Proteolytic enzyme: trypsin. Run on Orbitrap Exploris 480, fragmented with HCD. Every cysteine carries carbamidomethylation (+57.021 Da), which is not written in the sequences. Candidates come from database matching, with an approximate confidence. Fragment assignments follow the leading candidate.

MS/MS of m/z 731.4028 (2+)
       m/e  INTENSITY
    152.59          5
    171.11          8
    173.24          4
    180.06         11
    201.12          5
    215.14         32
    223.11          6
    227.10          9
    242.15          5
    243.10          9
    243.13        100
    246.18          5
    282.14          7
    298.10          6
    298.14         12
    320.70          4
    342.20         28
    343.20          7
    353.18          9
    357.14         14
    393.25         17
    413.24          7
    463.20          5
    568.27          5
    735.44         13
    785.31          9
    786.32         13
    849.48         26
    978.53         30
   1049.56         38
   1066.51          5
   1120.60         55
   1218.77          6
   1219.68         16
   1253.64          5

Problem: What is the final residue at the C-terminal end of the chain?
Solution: Lysine (K)

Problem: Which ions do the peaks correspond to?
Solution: 246.18: y(2)+ +VK, 393.25: y(3)+ +F, 735.44: y(7)+, 849.48: y(8)+ +N, 978.53: y(9)+ +E, 1049.56: y(10)+ +A, 1120.60: y(11)+ +A, 1219.68: y(12)+ +V, 243.13: b(2)+ +LE, 342.20: b(3)+ +V, 413.24: b(4)+ +A, 215.14: a(2)+, 171.11: int(VA), 242.15: int(VAA), 343.20: int(GATI)

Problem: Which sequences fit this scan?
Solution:
- LEVAAENGATIFVK: 99%